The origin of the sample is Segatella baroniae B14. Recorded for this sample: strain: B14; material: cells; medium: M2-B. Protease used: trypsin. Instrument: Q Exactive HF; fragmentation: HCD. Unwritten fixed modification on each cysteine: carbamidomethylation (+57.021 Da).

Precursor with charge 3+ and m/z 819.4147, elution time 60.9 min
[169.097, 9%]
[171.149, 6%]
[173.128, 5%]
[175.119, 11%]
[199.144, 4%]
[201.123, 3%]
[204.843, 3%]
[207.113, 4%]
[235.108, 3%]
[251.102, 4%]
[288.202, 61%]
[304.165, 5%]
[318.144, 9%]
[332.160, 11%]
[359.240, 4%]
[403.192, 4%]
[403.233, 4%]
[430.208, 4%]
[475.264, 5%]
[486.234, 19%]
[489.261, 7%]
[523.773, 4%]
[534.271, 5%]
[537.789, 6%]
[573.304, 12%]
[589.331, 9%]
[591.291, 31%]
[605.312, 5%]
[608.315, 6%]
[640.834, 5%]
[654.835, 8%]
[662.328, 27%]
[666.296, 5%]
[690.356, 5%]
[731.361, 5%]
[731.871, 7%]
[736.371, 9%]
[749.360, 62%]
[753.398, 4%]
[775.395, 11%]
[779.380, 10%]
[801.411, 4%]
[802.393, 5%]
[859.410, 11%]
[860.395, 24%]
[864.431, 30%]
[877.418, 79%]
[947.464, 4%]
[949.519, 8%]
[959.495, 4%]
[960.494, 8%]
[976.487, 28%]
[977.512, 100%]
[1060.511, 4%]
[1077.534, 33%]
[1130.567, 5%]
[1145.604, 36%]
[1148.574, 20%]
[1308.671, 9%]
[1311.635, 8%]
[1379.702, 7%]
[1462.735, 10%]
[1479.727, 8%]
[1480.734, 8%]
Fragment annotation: 169.097 (int PA); 171.149 (a2); 173.128 (int TV-CO); 175.119 (y1); 199.144 (b2); 201.123 (int TV); 207.113 (int AY-CO); 235.108 (int AY); 288.202 (y2); 332.160 (int PAY); 403.233 (y3); 430.208 (y8-H2O²⁺); 489.261 (b9²⁺); 534.271 (y4); 537.789 (b10²⁺); 573.304 (b11²⁺); 591.291 (y5); 608.315 (b6); 654.835 (b12²⁺); 662.328 (y6); 690.356 (b13²⁺); 731.871 (b14-H2O²⁺); 736.371 (b7); 749.360 (y7); 859.410 (y8-H2O); 860.395 (y8-NH3); 864.431 (b8); 877.418 (y8); 949.519 (a9); 960.494 (b9-NH3); 976.487 (y9); 977.512 (b9); 1060.511 (y10-NH3); 1077.534 (y10); 1130.567 (y11-H2O); 1145.604 (b11); 1148.574 (y11); 1308.671 (b12); 1311.635 (y12); 1379.702 (b13); 1462.735 (b14-H2O); 1479.727 (y14); 1480.734 (y14 iso1)
ID: VVNTGHQQLPAYATVQSAGMDLR
Est. probability: 99%
Mods: none
Elemental formula: C105H170N32O34S
Calculated mass: 2455.2278 Da
Precursor error: -2.2 ppm
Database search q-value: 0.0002
Protein match: Deoxyuridine 5'-triphosphate nucleotidohydrolase (dut, D8DU86)
Position in protein: 6-28
Residues whose order the peaks leave open: N3-H6